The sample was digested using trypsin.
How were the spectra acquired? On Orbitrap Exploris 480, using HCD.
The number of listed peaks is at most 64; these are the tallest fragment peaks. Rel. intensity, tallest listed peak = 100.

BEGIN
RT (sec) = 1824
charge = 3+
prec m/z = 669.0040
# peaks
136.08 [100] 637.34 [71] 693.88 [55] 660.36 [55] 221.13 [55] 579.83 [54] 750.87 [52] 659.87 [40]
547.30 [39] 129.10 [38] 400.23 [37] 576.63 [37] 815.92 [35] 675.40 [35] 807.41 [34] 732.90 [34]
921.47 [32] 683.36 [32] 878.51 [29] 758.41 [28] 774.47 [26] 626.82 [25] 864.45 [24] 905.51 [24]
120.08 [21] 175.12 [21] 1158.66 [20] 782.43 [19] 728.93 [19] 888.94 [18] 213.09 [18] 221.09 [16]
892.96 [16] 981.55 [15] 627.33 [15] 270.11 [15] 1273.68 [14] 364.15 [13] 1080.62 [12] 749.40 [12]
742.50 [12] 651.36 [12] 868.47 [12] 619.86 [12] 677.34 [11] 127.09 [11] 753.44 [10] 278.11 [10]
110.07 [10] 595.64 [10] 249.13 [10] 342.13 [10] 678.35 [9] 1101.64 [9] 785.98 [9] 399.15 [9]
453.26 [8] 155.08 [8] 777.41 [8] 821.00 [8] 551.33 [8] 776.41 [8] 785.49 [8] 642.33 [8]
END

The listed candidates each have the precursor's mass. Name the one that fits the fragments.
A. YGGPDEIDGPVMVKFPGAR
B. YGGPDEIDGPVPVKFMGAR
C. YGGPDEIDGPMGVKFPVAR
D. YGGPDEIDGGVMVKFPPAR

The answer is A.

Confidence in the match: 99%
Assignments: [(120.08, "immonium F"), (127.09, "internal-GP-CO"), (136.08, "immonium Y"), (155.08, "internal-GP"), (175.12, "y1"), (213.09, "internal-PD"), (221.09, "b2"), (270.11, "internal-GPD"), (278.11, "b3"), (342.13, "internal-PDE"), (399.15, "internal-GPDE"), (400.23, "y4"), (453.26, "y8^2"), (547.30, "y5"), (576.63, "y16^3"), (579.83, "y11^2"), (595.64, "y17^3"), (637.34, "y12^2"), (675.40, "y6"), (693.88, "y13^2"), (749.40, "y14-H2O^2"), (758.41, "y14^2"), (774.47, "y7"), (807.41, "y15-NH3^2"), (815.92, "y15^2"), (864.45, "y16^2"), (892.96, "y17^2"), (905.51, "y8"), (921.47, "y18^2"), (1101.64, "y10"), (1158.66, "y11"), (1273.68, "y12")]